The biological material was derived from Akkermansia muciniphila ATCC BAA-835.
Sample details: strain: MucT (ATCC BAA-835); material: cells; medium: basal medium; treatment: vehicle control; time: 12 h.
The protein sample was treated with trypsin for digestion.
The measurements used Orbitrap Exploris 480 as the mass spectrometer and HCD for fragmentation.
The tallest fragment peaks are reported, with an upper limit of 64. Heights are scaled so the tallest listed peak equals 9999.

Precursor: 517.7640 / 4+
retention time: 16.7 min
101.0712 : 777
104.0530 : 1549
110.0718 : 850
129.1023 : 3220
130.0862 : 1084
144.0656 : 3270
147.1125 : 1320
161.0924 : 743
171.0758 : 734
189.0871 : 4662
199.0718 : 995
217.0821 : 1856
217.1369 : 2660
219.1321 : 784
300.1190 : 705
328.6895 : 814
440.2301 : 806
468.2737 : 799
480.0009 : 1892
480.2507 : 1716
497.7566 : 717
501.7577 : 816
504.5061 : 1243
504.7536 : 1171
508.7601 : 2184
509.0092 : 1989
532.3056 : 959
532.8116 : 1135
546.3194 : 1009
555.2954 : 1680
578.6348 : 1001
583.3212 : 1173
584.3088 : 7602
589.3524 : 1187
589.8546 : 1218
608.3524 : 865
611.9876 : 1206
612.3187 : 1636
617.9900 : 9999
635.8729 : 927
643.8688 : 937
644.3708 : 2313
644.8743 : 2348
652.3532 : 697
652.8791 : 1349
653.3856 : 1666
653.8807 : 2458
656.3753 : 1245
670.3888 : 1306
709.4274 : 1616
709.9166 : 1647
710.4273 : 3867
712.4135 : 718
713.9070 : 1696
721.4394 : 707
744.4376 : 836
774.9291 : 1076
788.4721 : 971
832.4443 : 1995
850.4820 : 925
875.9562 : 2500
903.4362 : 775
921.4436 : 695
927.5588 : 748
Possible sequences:
#1 DTTSDYDREKLQERLAK [90%]
PTMs: none
Molecular formula: C86H142N26O33
Explained intensity: 38%
Bonds covered: 6 of 16
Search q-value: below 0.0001
Fragment ions: 101.0712 imm. Q; 129.1023 y(1)-H2O; 130.0862 y(1)-NH3; 147.1125 y(1); 189.0871 a(2); 199.0718 b(2)-H2O; 217.0821 b(2); 300.1190 b(3)-H2O; 555.2954 y(13)+++; 584.3088 y(14)+++; 617.9900 y(15)+++; 744.4376 y(6); 774.9291 y(12)++; 832.4443 y(13)++; 875.9562 y(14)++